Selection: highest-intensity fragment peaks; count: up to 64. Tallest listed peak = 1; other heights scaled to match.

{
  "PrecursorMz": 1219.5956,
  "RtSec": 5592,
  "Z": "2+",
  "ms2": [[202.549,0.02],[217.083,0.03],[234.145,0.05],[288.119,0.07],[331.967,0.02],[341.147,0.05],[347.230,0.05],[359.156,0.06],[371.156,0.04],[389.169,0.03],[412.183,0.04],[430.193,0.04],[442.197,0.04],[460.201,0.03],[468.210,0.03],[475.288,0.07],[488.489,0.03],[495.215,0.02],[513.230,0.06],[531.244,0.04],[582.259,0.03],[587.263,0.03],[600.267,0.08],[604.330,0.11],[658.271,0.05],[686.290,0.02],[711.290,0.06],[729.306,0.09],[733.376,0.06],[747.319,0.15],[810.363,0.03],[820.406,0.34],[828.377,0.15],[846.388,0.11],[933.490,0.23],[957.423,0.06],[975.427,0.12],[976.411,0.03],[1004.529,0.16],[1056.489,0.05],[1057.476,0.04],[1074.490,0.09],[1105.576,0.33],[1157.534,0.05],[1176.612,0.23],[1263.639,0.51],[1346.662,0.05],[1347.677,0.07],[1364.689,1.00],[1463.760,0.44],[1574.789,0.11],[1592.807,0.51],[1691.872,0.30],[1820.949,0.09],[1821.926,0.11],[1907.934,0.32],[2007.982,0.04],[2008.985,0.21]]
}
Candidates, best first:
* AASEATSEVEVTSATALSEEQLSK (confidence 0.99)
Mods: none | Precursor mass error: +2.4 ppm | Bond coverage: 18 of 23 | Order taken from the database: A1-E4, S7-E8, S23-K24
Explained peaks:
y13 1364.689
y12 1263.639
y15 1592.807
y14 1463.760
y7 820.406
y10 1105.576
y18 1907.934
y16 1691.872
y8 933.490
y11 1176.612
y19 2008.985
y9 1004.529
b8 747.319
b9-H2O 828.377
b10 975.427
b9 846.388
y15-H2O 1574.789
y5 604.330
b11 1074.490
b8-H2O 729.306
b7-H2O 600.267
y13-NH3 1347.677
y4 475.288
internal-ASE 288.119
b6-H2O 513.230
b10-H2O 957.423
y6 733.376
b4 359.156
y3 347.230
y13-H2O 1346.662
b12-H2O 1157.534
y2 234.145
b11-H2O 1056.489
b4-H2O 341.147
b5-H2O 412.183
b6 531.244
b5 430.193
internal-SEAT 389.169
internal-SE 217.083

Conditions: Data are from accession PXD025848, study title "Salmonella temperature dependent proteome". The sample was sourced from Salmonella enterica subsp. enterica serovar Typhimurium str. 14028S. The study examines how Salmonella Typhimurium adapts its proteome to growth outside the host, combining nutrient-rich (LB) or minimal (PCN) medium with growth temperatures from 8 °C to 37 °C. Whole-cell lysates of wild-type cultures at late-log phase were analysed by label-free quantification, with three biological replicates per condition. Each lower temperature was compared with 37 °C in the same medium. Sample details: strain: 14028s (NCTC 12023); genotype: wild type; material: whole cell lysate; treatment: growth temperature 20 °C; medium: LB medium. The enzyme used for digestion was trypsin. Instrument: Q Exactive.